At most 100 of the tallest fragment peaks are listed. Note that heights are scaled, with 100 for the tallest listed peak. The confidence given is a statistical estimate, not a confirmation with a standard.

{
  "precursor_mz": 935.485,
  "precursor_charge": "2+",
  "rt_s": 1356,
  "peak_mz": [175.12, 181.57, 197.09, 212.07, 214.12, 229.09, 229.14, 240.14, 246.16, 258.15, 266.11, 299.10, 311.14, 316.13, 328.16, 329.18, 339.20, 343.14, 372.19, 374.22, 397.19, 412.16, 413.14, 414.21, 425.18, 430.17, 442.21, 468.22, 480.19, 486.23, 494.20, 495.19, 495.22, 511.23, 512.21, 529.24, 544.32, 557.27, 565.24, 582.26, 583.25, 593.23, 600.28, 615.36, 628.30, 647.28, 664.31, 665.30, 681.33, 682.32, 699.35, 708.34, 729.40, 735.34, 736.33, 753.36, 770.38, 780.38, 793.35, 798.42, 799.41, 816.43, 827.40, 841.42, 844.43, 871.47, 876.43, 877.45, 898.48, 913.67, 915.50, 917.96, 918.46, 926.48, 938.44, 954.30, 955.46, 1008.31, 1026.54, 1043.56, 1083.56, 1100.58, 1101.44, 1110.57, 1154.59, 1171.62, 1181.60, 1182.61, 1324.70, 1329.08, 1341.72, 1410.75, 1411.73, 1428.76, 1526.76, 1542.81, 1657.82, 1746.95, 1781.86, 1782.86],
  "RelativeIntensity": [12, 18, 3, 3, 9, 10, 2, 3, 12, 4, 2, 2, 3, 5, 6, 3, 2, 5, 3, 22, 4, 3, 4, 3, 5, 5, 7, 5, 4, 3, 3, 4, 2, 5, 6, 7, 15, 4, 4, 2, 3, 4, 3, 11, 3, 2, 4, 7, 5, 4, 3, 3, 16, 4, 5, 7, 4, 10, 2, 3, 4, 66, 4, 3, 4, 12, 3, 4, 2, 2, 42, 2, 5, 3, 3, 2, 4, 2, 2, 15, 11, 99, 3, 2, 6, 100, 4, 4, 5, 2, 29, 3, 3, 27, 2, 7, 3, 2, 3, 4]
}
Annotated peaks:
175.12,y1
197.09,b2-NH3
214.12,b2
229.09,internal NN
240.14,internal SK(ac)-H2O
246.16,y2
258.15,internal SK(ac)
311.14,b3-NH3
316.13,internal NNS
328.16,b3
329.18,internal SK(ac)A
343.14,internal NNN
372.19,internal NSK(ac)
374.22,y3
414.21,a4
425.18,b4-NH3
430.17,internal NNNS
442.21,b4
486.23,internal NNSK(ac)
511.23,b5-H2O
512.21,b5-NH3
529.24,b5
544.32,y4
615.36,y5
628.30,b12^2
681.33,b6-H2O
682.32,b6-NH3
699.35,b6
729.40,y6
753.36,b7-NH3
770.38,b7
798.42,y7-H2O
799.41,y7-NH3
816.43,y7
827.40,b8
898.48,y8-NH3
915.50,y8
926.48,prec-H2O^2
938.44,b9-NH3
955.46,b9
1026.54,y9-NH3
1043.56,y9
1083.56,y10-NH3
1100.58,y10
1154.59,y11-NH3
1171.62,y11
1324.70,y12-NH3
1341.72,y12
1410.75,y13-H2O
1411.73,y13-NH3
1428.76,y13
1542.81,y14
Interpretation: VNNNSK(ac)AGQVSNAK(ac)QAR (fairly confident, 90%)
Modified residues: acetylation on K6 and acetylation on K14
Molecular formula: C75H128N28O28
Bonds covered: 15 of 16
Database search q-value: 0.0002
Source protein: Ras-like protein 2 (RAS2, P01120)
Species: Saccharomyces cerevisiae
Neutral mass: 1868.955 Da

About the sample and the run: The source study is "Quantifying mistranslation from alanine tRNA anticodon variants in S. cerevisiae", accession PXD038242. The sample material stems from Saccharomyces cerevisiae. Conditions of this sample: material: cells; medium: medium lacking leucine and uracil. Proteolytic enzyme: trypsin. The spectra come from Orbitrap Eclipse, and fragmentation was by HCD.